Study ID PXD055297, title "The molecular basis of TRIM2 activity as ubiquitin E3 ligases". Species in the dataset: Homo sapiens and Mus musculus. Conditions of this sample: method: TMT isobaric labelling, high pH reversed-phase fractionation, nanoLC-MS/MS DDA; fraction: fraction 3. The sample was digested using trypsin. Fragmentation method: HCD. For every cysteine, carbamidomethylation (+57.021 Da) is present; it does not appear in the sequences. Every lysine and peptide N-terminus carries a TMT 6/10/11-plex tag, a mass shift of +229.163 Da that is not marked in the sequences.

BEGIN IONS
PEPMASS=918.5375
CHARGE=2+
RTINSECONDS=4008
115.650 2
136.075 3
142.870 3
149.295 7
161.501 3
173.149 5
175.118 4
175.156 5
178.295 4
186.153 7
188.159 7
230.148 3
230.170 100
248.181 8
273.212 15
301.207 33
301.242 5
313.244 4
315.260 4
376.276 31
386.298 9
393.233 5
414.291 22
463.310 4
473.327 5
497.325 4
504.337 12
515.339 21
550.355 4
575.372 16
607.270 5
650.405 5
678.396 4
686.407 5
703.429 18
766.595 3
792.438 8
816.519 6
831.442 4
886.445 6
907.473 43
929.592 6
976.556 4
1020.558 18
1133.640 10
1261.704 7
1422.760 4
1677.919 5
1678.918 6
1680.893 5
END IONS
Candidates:
1. ALTYNDLIQAQK: confident, 99%
Modified residues: only the fixed ones; Formula: C77[13C]8H140N18[15N]2O24; Precursor error: +2.5 ppm; Measured neutral mass: 1835.060 Da; Order not shown by the fragments: none
Assigned peaks: 376.28 y1; 504.34 y2; 575.37 y3; 703.43 y4; 816.52 y5; 929.59 y6; 301.21 b1; 414.29 b2; 515.34 b3; 678.40 b4; 792.44 b5; 907.47 b6; 1020.56 b7; 1133.64 b8; 1261.70 b9; 686.41 y4-NH3; 497.33 b3-H2O; 273.21 a1; 386.30 a2; 650.41 a4; 136.08 immonium Y; 230.17 cleaved tag